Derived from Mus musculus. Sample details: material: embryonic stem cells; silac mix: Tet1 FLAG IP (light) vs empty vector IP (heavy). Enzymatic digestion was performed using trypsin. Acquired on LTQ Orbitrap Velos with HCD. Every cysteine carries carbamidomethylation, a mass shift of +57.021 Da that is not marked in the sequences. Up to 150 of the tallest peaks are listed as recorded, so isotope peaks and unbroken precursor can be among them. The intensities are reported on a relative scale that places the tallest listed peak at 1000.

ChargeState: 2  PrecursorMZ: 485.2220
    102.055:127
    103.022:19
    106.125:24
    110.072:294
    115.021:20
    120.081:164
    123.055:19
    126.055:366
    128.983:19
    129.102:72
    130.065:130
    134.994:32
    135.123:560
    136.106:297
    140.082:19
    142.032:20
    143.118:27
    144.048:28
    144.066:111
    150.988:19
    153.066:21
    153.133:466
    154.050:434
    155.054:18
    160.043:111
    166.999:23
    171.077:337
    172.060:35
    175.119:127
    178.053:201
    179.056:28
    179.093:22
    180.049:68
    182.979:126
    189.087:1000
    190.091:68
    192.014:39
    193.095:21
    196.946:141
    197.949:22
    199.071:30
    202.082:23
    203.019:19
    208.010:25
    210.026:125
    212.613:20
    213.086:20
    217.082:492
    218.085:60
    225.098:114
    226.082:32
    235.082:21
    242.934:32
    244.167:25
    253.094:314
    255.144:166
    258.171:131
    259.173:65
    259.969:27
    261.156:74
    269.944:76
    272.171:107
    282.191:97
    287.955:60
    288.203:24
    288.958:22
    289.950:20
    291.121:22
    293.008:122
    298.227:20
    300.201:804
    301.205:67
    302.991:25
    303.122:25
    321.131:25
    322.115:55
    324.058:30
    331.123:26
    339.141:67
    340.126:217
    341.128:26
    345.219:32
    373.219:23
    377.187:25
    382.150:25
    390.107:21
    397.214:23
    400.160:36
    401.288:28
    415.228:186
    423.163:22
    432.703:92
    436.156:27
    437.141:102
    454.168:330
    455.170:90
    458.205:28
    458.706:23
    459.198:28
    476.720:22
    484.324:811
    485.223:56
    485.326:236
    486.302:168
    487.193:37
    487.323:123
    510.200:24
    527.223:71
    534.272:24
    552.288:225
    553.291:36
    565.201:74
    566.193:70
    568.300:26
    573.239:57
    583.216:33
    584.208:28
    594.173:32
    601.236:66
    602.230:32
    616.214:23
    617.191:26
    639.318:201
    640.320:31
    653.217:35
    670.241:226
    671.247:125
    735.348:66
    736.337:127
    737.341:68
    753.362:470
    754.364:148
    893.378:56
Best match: SENSHDFK[Label:13C(6)], 0.99
Modified residues: a heavy SILAC label on K8; Elemental formula: C34[13C]6H58N12O16; Share of listed intensity explained: 56%; Bond coverage: 6 of 7; Taxon: Mus musculus; Neutral mass: 968.429 Da
Annotated peaks: 102.055 (imm. E), 110.072 (imm. H), 120.081 (imm. F), 135.123 (y1-H2O+), 136.106 (y1-NH3+), 153.133 (y1+), 189.087 (a2+), 190.091 (a2+ 13C), 199.071 (b2-H2O+), 202.082 (internal-NS), 217.082 (b2+), 218.085 (b2+ 13C), 225.098 (internal-SH), 253.094 (internal-HD), 282.191 (y2-H2O+), 300.201 (y2+), 301.205 (y2+ 13C), 321.131 (internal-NSH-H2O), 322.115 (internal-SHD-H2O), 331.123 (b3+), 339.141 (internal-NSH), 340.126 (internal-SHD), 341.128 (internal-SHD 13C), 377.187 (y6++), 397.214 (y3-H2O+), 400.160 (internal-HDF), 415.228 (y3+), 432.703 (y7-H2O++), 454.168 (internal-NSHD), 455.170 (internal-NSHD 13C), 485.223 (prec++), 487.193 (internal-SHDF), 534.272 (y4-H2O+), 552.288 (y4+), 553.291 (y4+ 13C), 639.318 (y5+), 640.320 (y5+ 13C), 653.217 (b6-NH3+), 670.241 (b6+), 671.247 (b6+ 13C), 735.348 (y6-H2O+), 736.337 (y6-NH3+), 737.341 (y6-NH3+ 13C), 753.362 (y6+), 754.364 (y6+ 13C)